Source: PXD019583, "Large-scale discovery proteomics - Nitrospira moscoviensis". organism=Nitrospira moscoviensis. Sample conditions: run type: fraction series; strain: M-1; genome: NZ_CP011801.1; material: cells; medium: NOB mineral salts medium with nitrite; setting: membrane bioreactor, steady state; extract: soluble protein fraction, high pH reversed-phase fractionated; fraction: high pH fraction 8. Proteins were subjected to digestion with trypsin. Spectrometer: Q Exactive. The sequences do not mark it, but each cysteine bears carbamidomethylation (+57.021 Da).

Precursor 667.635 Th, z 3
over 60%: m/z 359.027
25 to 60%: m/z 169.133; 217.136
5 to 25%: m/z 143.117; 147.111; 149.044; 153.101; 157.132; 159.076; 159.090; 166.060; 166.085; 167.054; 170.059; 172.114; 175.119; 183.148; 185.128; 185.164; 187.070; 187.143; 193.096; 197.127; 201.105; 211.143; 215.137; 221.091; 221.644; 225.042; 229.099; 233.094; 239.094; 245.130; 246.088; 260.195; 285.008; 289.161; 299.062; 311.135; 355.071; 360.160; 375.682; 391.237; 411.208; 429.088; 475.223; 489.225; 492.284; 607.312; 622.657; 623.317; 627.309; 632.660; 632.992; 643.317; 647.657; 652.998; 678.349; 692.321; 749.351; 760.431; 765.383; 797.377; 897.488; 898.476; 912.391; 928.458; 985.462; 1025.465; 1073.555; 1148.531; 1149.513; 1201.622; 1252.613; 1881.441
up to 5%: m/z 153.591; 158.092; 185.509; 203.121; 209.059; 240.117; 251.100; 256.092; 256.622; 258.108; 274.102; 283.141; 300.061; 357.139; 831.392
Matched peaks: y1 +K (147.111) | y2 +L (260.195) | y3 +M (391.237) | y4 +T (492.284) | y5 +D (607.312) | y6 +A (678.349) | y7 +S (765.383) | y8 +Y (928.458) | y9 +G (985.462) | y10 +Y (1148.531) | b2 +ML (245.130) | b3 +D (360.160) | a2 (217.136)
Proposed peptides:
  MLDASSTFYGYSADTMLK	99%
PTMs: none
Molecular formula: C88H133N19O30S2
Calculated monoisotopic mass: 1999.8907 Da
Matched intensity: 17%
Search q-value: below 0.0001
Neutral mass: 1999.883 Da
Stretches of unproven order: M1-L2, A4-F8